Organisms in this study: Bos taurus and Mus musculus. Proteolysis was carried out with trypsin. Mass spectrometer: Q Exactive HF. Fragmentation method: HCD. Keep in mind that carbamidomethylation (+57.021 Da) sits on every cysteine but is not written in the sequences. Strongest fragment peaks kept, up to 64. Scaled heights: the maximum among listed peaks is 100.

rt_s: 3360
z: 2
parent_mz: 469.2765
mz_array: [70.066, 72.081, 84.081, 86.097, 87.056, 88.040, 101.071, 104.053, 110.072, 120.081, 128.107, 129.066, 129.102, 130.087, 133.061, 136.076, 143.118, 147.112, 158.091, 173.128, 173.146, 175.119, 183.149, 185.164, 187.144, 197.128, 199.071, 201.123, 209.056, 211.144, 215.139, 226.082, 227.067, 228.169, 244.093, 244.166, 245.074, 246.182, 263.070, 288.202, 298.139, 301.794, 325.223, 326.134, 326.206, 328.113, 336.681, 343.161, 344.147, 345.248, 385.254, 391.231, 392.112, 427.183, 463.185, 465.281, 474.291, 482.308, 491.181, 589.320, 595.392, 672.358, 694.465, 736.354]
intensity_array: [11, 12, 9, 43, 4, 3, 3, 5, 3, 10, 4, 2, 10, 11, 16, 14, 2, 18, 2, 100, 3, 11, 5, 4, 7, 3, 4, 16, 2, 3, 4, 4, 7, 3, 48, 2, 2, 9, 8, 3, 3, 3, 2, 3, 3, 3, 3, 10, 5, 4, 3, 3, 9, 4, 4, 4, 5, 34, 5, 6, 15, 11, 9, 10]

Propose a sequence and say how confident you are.
DQVLPPLR 99%

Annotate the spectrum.
175.12: y1, 288.20: y2, 385.25: y3, 482.31: y4, 595.39: y5, 694.47: y6, 244.09: b2, 343.16: b3, 158.09: y1-NH3, 465.28: y4-NH3, 226.08: b2-H2O, 227.07: b2-NH3, 326.13: b3-NH3, 88.04: a1, 70.07: immonium P, 72.08: immonium V, 86.10: immonium L/I, 101.07: immonium Q
Further peaks fit a co-eluting peptide: SLM(ox)DEVVK (2+), giving 147.11: y1, 201.12: b2, 246.18: y2, 345.25: y3, 463.19: b4, 474.29: y4, 589.32: y5, 736.35: y6